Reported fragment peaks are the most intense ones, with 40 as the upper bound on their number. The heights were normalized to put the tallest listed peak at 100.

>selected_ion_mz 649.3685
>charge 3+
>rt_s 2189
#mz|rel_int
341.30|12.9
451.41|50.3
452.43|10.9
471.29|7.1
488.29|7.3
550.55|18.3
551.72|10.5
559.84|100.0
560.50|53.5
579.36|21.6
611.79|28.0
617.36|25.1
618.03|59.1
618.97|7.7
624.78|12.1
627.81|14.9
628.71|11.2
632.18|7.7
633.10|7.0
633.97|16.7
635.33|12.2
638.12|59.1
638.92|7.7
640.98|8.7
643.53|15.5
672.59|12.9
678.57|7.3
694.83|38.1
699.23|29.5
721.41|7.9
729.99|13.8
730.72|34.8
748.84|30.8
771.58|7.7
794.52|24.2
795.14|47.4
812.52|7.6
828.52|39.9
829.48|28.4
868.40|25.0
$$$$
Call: NPFEAIRPGSAQQVK(+304.21)
Posterior probability: 0.99
Other possibilities: none close
Chemical formula: C80[13C]7H141N23[15N]2O25; Theoretical neutral mass: 1945.0706 Da; Precursor mass error: +6.7 ppm; Share of listed intensity explained: 59%; Organism: Homo sapiens
What each peak is: [(451.41, "y1"), (550.55, "y2"), (678.57, "y3"), (559.84, "y8++"), (638.12, "y9++"), (694.83, "y10++"), (729.99, "y11++"), (794.52, "y12++"), (868.40, "y13++"), (579.36, "y13+++"), (611.79, "y14+++"), (488.29, "b4"), (672.59, "b6"), (828.52, "b7"), (699.23, "b13++"), (748.84, "b14++"), (341.30, "b3-H2O"), (471.29, "b4-NH3"), (643.53, "precursor-H2O+++"), (452.43, "y1 M+1")]

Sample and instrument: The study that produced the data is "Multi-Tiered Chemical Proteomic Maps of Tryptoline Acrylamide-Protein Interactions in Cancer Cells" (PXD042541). The sample analysed here came from Homo sapiens. Sample conditions: strain: Ramos; material: cells. For digestion, trypsin was used. Fragmentation: CID. Low-resolution MS/MS; allow 0.5 m/z on fragment masses.